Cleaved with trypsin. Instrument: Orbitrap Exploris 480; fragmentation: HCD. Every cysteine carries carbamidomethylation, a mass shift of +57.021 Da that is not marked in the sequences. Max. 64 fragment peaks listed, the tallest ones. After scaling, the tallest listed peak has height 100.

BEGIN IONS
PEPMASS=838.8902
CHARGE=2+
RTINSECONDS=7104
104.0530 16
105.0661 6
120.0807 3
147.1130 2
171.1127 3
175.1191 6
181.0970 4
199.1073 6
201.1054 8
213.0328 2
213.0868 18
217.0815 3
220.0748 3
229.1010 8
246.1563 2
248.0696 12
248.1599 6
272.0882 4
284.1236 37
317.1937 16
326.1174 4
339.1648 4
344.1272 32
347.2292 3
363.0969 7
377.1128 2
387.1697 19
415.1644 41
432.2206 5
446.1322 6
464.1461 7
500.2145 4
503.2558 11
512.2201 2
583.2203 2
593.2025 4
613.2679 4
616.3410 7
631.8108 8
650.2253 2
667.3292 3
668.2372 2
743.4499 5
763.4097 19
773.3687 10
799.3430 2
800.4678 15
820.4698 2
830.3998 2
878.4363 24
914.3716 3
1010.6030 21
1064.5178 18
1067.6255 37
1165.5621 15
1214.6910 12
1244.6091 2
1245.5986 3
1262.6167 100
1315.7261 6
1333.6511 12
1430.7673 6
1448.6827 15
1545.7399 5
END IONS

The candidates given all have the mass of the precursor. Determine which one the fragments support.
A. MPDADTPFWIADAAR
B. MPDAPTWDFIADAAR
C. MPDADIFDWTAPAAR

B, which is MPDAPTWDFIADAAR.

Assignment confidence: very strong
Annotated peaks: imm. M (104.0530), imm. F (120.0807), internal PT-CO (171.1127), y_1 (175.1191), internal PT-H2O (181.0970), internal PT (199.1073), a_2 (201.1054), internal PD (213.0868), b_2 (229.1010), y_2 (246.1563), internal PDA (284.1236), y_3 (317.1937), b_3-H2O (326.1174), b_3 (344.1272), a_4 (387.1697), b_4 (415.1644), y_4 (432.2206), internal PTWD (500.2145), y_5 (503.2558), b_5 (512.2201), b_6 (613.2679), y_6 (616.3410), y_11^2 (631.8108), y_12^2 (667.3292), y_7 (763.4097), y_14^2 (773.3687), b_7 (799.3430), y_8 (878.4363), b_8 (914.3716), y_9 (1064.5178), y_10 (1165.5621), y_11-H2O (1244.6091), y_11-NH3 (1245.5986), y_11 (1262.6167), y_12 (1333.6511), y_13 (1448.6827), y_14 (1545.7399)